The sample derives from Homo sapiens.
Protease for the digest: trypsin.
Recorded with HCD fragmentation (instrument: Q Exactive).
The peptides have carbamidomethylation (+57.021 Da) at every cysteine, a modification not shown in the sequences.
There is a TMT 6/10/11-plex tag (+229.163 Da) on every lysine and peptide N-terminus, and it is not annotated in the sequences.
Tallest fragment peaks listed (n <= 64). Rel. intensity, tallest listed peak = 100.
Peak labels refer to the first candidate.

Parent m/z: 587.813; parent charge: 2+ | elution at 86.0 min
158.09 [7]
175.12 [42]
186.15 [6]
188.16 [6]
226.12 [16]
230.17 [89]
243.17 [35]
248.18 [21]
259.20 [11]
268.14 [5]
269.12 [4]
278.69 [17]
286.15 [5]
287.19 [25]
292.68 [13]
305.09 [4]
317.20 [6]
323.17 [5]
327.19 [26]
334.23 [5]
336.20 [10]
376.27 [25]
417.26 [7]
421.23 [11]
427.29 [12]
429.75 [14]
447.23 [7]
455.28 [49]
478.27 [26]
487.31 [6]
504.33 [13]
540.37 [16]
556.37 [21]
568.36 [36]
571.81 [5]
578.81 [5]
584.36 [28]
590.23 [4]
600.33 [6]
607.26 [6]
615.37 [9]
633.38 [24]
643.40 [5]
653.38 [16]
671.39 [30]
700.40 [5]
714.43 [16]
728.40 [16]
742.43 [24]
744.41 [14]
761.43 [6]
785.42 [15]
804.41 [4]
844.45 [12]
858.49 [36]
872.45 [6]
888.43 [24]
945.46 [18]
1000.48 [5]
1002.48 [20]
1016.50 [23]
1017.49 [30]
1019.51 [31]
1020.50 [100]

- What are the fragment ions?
  175.12 is y1 +R, 447.23 is y4 +GSQ, 607.26 is y5 +C, 888.43 is y8 +PAL, 287.19 is b1 +G, 455.28 is b3 +PA, 568.36 is b4 +L, 728.40 is b5 +C, 785.42 is b6 +G, 872.45 is b7 +S, 158.09 is y1-NH3, 286.15 is y2-NH3, 590.23 is y5-NH3, 259.20 is a1, 427.29 is a3, 540.37 is a4, 700.40 is a5, 844.45 is a7, 578.81 is prec-H2O^2, 305.09 is int CGS, 230.17 is whole tag

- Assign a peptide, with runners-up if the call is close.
    GPALCGSQR | confident, 99%

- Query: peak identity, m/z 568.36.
  Assignment for m/z 568.36: b4, i.e. the first 4 residues (GPAL), charge 1+.

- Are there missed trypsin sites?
  No.